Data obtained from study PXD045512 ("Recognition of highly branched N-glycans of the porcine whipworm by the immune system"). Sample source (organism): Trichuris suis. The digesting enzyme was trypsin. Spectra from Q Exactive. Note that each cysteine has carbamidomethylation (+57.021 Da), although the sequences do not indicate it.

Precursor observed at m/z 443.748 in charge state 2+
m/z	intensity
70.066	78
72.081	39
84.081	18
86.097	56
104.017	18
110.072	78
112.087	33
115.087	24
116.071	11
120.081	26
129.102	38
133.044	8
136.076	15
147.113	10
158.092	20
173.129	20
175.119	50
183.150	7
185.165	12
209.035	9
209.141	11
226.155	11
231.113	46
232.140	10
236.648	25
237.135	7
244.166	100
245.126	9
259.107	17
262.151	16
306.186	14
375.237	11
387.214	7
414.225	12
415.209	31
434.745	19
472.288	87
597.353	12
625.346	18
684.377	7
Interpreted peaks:
70.066	Imm-P
86.097	Imm-L/I
112.087	Imm-R-17
120.081	Imm-F
158.092	y1-17
175.119	y1
231.113	a2
236.648	y4^2
245.126	y2-17
259.107	b2
262.151	y2
306.186	y5-17^2
375.237	y3
387.214	a3
415.209	b3
434.745	prec-18^2
472.288	y4
597.353	a5
625.346	b5
Rank 1: [Gln->pyro-Glu]-QFRPLSR
Chance of being right: 0.99
Formula: C40H63N13O10
Intensity explained: 55%
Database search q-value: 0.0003
Protein: Dynamin family protein (M513_10389, A0A085LUW3)
Protein positions: 121-127
Species: Trichuris suis
Residues the ladder does not order: Q1-F2